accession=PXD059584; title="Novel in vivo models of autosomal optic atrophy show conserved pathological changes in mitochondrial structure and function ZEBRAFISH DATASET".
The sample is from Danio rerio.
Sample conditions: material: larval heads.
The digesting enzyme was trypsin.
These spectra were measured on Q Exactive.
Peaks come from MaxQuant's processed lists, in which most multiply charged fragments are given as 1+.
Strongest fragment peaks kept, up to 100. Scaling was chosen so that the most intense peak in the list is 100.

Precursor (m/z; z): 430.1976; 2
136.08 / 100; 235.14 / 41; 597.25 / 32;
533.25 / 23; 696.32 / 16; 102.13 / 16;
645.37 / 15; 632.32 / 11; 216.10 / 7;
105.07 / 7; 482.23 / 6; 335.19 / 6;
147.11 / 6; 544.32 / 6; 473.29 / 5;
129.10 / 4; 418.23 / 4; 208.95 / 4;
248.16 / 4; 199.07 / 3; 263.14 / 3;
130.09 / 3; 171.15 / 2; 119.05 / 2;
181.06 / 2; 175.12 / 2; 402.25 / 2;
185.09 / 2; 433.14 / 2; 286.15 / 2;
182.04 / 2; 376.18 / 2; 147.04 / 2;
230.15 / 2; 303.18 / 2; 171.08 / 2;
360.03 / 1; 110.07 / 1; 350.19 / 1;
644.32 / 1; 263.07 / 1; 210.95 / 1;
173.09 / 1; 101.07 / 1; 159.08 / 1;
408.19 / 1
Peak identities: 147.11 [y1], 248.16 [y2], 335.19 [y3], 482.23 [y4], 597.25 [y5], 696.32 [y6], 263.14 [b2], 129.10 [y1-18], 130.09 [y1-17], 230.15 [y2-18], 418.23 [y4-64], 533.25 [y5-64], 632.32 [y6-64], 235.14 [a2], 263.07 [DM[+15.9949] internal], 136.08 [Y immonium]
Proposed peptide: YVDM[+15.9949]STK - confident, 99%
Calculated monoisotopic mass: 858.3793 Da
Explained intensity: 72%
Cleavages seen: 6 of 6
Source protein: ATP synthase peripheral stalk subunit OSCP, mitochondrial (atp5po, Q6DRD1)
Precursor neutral mass: 858.381 Da